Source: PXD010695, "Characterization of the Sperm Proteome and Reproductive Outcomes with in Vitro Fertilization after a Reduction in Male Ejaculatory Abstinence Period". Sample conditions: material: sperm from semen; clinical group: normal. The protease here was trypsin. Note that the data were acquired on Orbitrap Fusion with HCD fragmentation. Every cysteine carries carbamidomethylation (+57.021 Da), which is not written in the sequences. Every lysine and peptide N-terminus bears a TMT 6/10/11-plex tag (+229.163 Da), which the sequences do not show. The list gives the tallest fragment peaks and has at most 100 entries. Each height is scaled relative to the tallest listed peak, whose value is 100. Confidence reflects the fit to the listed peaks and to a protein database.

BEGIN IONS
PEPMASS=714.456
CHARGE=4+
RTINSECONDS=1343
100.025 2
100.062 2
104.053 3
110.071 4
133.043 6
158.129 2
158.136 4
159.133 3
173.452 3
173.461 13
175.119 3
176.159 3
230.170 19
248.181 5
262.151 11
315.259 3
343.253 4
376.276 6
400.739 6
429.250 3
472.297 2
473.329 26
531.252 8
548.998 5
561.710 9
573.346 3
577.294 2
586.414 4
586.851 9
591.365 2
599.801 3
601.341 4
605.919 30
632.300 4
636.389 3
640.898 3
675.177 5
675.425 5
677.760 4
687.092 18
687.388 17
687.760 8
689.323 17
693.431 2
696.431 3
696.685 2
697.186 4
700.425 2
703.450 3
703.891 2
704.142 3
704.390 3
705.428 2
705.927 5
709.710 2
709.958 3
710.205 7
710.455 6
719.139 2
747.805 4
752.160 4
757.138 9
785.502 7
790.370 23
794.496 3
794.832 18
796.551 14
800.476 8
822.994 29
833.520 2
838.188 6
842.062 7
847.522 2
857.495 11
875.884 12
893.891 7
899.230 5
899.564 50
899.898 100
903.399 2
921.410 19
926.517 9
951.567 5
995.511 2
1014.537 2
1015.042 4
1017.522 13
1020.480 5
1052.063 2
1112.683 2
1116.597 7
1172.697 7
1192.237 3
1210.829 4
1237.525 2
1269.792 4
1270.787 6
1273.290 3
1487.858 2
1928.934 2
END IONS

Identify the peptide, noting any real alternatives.
LEEVKDKDGKPLLPK [0.99]

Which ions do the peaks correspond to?
376.28	y1
473.33	y2
586.41	y3
796.55	y5
1210.83	y7
605.92	y7²⁺
842.06	y9²⁺
561.71	y9³⁺
719.14	y11³⁺
752.16	y12³⁺
838.19	y14³⁺
343.25	b1
472.30	b2
601.34	b3
1172.70	b6
586.85	b6²⁺
822.99	b8²⁺
549.00	b8³⁺
687.09	b10³⁺
757.14	b12³⁺
794.83	b13³⁺
315.26	a1
573.35	a3
709.96	precursor-H2O⁴⁺
710.21	precursor-NH3⁴⁺
230.17	whole tag
710.46	precursor-NH3⁴⁺ 13C

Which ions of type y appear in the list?
y1, y2, y3, y5, y7, y9, y11, y12 and y14.

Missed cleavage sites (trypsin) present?
After K5 and K7; 2 in total.

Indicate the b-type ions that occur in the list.
b1, b2, b3, b6, b8, b10, b12 and b13.

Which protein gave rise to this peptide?
Calpastatin (CAST, P20810), residues 483 to 497.